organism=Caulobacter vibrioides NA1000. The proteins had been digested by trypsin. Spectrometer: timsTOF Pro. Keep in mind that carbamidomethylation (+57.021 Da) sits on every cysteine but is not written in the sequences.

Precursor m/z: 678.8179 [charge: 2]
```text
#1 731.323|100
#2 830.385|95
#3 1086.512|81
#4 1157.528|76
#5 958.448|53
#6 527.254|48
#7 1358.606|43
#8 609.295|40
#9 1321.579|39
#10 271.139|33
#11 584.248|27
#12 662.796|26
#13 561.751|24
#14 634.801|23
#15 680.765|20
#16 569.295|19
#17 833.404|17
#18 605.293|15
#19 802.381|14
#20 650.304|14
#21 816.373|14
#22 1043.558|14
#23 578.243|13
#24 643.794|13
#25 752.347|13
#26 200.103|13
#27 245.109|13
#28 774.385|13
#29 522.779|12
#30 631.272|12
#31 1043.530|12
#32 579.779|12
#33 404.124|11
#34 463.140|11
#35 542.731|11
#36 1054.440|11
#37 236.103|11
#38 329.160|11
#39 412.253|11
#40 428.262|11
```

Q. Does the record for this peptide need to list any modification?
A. No, none to report.

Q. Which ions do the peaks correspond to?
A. b2 = 200.103, b3 = 271.139, b5 = 527.254, y4 = 584.248, b6-NH3 = 609.295, y10-NH3²⁺ = 634.801, y5 = 731.323, y6 = 830.385, y7 = 958.448, y8 = 1086.512, y9 = 1157.528

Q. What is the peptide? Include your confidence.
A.
* AQAQQVFDMYR 99%